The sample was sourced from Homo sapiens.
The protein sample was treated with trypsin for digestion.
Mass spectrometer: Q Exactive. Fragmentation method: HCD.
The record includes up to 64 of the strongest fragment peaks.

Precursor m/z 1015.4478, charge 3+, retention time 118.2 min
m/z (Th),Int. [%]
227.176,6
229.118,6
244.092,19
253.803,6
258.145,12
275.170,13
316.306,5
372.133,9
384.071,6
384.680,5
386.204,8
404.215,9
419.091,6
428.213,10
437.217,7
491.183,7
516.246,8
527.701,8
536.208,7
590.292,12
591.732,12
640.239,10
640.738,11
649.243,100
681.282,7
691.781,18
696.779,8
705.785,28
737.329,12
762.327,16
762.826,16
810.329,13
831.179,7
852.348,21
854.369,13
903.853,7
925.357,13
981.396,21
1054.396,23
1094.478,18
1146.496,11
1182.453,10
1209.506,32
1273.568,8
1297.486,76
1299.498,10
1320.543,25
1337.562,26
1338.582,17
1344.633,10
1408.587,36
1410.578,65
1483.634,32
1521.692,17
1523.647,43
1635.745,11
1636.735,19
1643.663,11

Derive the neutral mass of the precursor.
First m/z − 1.00728, then × 3: 3043.322 Da.

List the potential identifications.
  ADLHDEEDEQDILLAQDLEDM[Oxidation]WEQK [99%]

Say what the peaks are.
y2 275.170, y3 404.215, y4 590.292, y5 737.329, y6 852.348, y7 981.396, y8 1094.478, y9 1209.506, y10 1337.562, y11 1408.587, y12 1521.692, b4 437.217, b6 681.282, b7 810.329, b8 925.357, b9 1054.396, b9^2+ 527.701, b10 1182.453, b10^2+ 591.732, b11 1297.486, b11^2+ 649.243, b12 1410.578, b12^2+ 705.785, b13 1523.647, b13^2+ 762.327, b14 1636.735, y2-NH3 258.145, y3-H2O 386.204, y10-CH4SO 1273.568, y10-NH3 1320.543, b11-H2O^2+ 640.239, b11-NH3^2+ 640.738, b12-H2O^2+ 696.779, IL internal 227.176, DL internal 229.118, QD internal 244.092, LAQD internal 428.213, b13^2+ iso1 762.826

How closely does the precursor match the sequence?
Since the calculated m/z is 1015.4486, the error works out to -0.8 ppm.